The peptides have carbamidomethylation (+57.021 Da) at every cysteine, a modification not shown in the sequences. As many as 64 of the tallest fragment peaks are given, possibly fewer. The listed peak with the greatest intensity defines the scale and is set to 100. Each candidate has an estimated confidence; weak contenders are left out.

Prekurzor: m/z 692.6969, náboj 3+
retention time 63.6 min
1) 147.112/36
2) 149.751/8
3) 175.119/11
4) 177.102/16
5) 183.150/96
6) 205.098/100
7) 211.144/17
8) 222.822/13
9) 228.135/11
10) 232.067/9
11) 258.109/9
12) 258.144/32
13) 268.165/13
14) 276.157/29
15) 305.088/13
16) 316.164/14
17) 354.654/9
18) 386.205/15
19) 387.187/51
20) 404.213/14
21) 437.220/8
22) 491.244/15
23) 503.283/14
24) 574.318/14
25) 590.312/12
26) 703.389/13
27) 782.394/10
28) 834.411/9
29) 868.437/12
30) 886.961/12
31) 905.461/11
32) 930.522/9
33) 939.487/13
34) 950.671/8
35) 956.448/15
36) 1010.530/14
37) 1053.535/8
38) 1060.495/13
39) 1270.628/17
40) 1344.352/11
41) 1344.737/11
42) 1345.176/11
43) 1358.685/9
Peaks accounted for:
- y1 +K, 147.112
- y2 +E, 276.157
- y3 +Q, 404.213
- y4 +V, 503.283
- y5 +A, 574.318
- y8 +AFF, 939.487
- y9 +A, 1010.530
- y13, 1358.685
- y17++, 886.961
- b2 +FG, 205.098
- y2-H2O, 258.144
- y3-H2O, 386.205
- y3-NH3, 387.187
- a2, 177.102
- int. PL-CO, 183.150
- int. PL, 211.144
- int. VQ, 228.135
- int. QE, 258.109
- int. PLG, 268.165
- int. AAFF, 437.220
Peptide call: FGVPLGFGGPHAAFFAVQEK (confidence 0.99)
PTMs: none; Mass error: +2.9 ppm; From protein: Glycine cleavage system P protein (SMACR_05995, A0A8S8ZUT7); Organism: Sordaria macrospora

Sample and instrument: Sample species: Sordaria macrospora. The sample: genotype: wild type; medium: SWG medium. Digest: trypsin. MS instrument: Q Exactive HF | fragmentation: HCD.